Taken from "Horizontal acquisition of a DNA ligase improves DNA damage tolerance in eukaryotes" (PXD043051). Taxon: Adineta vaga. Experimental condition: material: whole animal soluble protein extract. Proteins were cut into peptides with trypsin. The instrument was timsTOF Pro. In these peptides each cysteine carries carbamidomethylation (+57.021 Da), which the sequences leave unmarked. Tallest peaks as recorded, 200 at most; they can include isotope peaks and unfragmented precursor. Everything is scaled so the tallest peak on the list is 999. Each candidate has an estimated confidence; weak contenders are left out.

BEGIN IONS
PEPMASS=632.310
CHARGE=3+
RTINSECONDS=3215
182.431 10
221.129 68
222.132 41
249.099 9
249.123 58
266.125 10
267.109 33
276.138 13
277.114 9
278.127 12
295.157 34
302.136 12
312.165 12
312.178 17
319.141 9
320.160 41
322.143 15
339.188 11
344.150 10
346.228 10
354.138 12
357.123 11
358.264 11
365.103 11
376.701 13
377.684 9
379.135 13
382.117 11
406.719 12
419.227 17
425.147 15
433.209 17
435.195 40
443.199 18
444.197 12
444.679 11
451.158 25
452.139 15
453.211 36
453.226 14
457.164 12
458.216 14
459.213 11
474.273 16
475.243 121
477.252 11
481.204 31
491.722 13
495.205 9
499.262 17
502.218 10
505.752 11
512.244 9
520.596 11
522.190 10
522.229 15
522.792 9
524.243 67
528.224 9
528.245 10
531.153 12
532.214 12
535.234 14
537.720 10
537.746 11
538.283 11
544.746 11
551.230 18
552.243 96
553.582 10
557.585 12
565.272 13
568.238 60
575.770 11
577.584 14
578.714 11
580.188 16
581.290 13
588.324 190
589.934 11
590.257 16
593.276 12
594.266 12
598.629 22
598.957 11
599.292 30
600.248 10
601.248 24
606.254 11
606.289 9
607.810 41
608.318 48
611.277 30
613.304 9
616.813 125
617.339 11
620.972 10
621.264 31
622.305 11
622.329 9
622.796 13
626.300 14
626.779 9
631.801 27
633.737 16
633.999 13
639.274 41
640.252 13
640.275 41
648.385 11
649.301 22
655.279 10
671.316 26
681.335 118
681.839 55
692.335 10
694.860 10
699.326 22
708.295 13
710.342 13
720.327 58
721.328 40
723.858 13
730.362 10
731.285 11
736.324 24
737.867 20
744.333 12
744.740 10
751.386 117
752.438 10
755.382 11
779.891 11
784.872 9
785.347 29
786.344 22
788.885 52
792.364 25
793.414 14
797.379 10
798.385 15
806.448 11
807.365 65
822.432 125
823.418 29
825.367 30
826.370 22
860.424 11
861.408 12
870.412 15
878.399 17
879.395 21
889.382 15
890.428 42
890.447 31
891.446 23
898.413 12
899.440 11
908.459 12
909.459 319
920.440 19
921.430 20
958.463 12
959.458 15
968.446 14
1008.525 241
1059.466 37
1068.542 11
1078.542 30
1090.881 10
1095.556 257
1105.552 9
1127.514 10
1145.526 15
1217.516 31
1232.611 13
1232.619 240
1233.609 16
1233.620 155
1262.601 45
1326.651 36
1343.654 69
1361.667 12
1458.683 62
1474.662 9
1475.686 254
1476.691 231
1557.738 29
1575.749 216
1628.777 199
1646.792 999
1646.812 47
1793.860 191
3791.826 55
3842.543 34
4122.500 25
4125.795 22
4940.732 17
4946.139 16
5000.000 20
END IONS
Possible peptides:
1. TFAVDEHSVSAYLYHR (confidence 99%)
Modifications: none | Intensity explained: 56% | Backbone bonds with an ion: 14 of 15 | Observed mass: 1893.908 Da
Interpreted peaks:
ion	m/z
a2	221.13
EH-18 internal	249.10
b2	249.12
EH internal	267.11
y2	312.18
b3	320.16
EHS internal	354.14
b4	419.23
FAVD internal	433.21
b8-18(2+)	435.20
EHSV internal	453.21
y3-17	458.22
y3	475.24
VDEH internal	481.20
b10-18(2+)	528.25
y4	588.32
y15(3+)	598.63
y10-18(2+)	607.81
y10(2+)	616.81
precursor-18(3+)	626.30
y11(2+)	681.34
y11(2+) 13C	681.84
y5	751.39
b14(2+)	792.36
y6	822.43
y7	909.46
b9-18	968.45
y8	1008.53
y9-17	1078.54
y9	1095.56
y10	1232.62
y10 13C	1233.62
y11-18	1343.65
y11	1361.67
y12-18	1458.68
y13-18	1557.74
y13	1575.75
y14-18	1628.78
y14	1646.79
y15	1793.86